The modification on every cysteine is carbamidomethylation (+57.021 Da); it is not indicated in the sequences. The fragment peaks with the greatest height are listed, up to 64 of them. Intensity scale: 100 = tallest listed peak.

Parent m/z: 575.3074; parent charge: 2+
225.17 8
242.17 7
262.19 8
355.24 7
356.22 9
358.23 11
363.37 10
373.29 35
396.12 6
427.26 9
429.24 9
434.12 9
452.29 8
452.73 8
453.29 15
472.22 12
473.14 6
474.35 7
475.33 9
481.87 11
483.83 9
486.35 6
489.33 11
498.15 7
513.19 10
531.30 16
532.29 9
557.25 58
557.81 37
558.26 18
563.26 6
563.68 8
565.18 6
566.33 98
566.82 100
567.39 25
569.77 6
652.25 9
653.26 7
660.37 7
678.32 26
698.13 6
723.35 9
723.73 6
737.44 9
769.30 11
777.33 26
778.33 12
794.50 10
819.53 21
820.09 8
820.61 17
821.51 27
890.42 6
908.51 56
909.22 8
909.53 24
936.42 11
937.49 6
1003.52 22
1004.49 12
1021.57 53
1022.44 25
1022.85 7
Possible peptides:
1. KLTEFGTPEK (0.99)
Calculated monoisotopic mass: 1148.6077 Da; Explained intensity: 40%; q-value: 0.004; Taxon: Prymnesium parvum; Neutral mass: 1148.600 Da
Peak annotations:
| m/z | ion |
|---|---|
| 225.17 | b2-NH3 |
| 242.17 | b2 |
| 355.24 | y3-H2O |
| 356.22 | y3-NH3 |
| 373.29 | y3 |
| 472.22 | b4 |
| 474.35 | y4 |
| 531.30 | y5 |
| 566.33 | precursor-H2O²⁺ |
| 660.37 | y6-H2O |
| 678.32 | y6 |
| 777.33 | b7 |
| 778.33 | b7+i |
| 890.42 | y8-H2O |
| 908.51 | y8 |
| 1003.52 | b9 |
| 1021.57 | y9 |
| 1022.44 | y9+i |

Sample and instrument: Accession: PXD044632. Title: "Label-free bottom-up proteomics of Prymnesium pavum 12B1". The sample was taken from Prymnesium parvum. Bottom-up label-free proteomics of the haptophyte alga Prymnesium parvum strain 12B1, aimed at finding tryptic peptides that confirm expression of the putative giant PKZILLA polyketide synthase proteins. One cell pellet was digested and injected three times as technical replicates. Sample conditions: strain: 12B1; material: lyophilized cell pellet; extract: tryptic peptides (urea/SDS lysate). Protein digestion was performed with trypsin. These are CID spectra acquired on Orbitrap Fusion. Low-resolution MS/MS; allow 0.5 m/z on fragment masses.